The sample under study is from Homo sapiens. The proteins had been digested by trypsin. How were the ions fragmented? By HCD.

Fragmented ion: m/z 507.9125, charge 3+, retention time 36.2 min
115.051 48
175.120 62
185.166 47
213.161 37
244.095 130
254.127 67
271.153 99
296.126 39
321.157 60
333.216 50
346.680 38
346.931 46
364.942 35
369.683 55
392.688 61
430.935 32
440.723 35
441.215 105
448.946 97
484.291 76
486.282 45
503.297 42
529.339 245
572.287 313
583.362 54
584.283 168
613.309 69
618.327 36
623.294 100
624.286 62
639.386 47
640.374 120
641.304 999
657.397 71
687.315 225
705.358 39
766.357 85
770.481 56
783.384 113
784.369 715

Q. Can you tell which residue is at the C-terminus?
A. Arginine (R).

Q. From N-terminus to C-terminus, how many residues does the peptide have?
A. Number of residues: 13.

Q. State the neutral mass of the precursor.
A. 1520.716 Da, where the mass equals 3 times (m/z − 1.00728).

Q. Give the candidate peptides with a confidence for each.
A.
#1 NRPTDGPPN[+0.9840]SFYR (confidence 99%)

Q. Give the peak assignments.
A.
641.304 b6
784.369 y6
572.287 y4
687.315 y5
584.283 b5
441.215 y7^2
623.294 b6-18
271.153 b2
766.357 y6-18
613.309 a6
254.127 b2-17
175.120 y1
392.688 y6^2
321.157 b6^2
369.683 b7^2

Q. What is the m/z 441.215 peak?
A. m/z 441.215 is labelled y7^2, which refers to the last 7 residues (PPNSFYR), charge 2+.

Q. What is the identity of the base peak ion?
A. What appears at m/z 641.304 is b6, namely the first 6 residues (NRPTDG), charge 1+.

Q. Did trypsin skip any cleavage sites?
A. Zero.